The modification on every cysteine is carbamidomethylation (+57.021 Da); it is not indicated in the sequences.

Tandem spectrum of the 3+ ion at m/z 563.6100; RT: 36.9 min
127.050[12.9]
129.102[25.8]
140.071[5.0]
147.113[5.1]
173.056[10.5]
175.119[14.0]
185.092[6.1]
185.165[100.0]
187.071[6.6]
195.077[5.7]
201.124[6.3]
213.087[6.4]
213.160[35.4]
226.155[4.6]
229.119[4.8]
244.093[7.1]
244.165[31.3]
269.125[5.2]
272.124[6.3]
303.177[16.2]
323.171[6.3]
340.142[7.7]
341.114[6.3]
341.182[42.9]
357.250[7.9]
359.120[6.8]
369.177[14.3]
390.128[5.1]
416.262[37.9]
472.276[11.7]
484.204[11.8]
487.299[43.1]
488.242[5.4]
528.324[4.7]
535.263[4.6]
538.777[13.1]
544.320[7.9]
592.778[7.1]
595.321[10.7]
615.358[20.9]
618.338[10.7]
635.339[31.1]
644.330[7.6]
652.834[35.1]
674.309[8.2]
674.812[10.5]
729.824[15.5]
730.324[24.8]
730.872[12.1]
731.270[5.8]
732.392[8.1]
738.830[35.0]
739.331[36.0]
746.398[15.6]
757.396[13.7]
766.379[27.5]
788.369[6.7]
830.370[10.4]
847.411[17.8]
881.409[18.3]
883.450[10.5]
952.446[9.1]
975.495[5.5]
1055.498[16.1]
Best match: LVEYDADHMAQLQR
Estimated confidence: 90%
PTMs: none
Molecular formula: C72H113N21O24S
Calculated mass: 1687.7988 Da
Share of listed intensity explained: 42%
Cleavages seen: 12 of 13
Protein match: Exocyst complex component 8 (EXOC8, Q8IYI6)
Residues: 189-202
Measured neutral mass: 1687.808 Da
Order not shown by the fragments: A6-D7
Fragment assignments: y1 175.119 | y2 303.177 | y3 416.262 | y4 544.320 | y5 615.358 | y6 746.398 | y7 883.450 | y9^2 535.263 | y10^2 592.778 | y11^2 674.309 | y12^2 738.830 | y13^2 788.369 | b2 213.160 | y12-18^2 729.824 | y12-17^2 730.324 | a2 185.165 | int. HMA 340.142 | y11^2 M+1 674.812 | y12^2 M+1 739.331

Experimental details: Species of origin: Homo sapiens. The data were collected using HCD fragmentation.